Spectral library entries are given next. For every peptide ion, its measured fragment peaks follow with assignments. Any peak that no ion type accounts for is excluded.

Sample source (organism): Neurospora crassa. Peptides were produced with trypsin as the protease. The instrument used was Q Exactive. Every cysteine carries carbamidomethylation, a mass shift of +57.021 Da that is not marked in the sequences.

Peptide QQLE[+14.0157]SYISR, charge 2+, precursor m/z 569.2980
101.072 54 a1
136.076 74 imm. Y
158.093 20 y1-NH3
175.119 100 y1
239.114 41 b2-H2O
240.098 37 b2-NH3
560.287 21 parent-H2O²⁺
625.332 66 y5
768.390 40 y6
881.471 43 y7
Chance of being right: 90%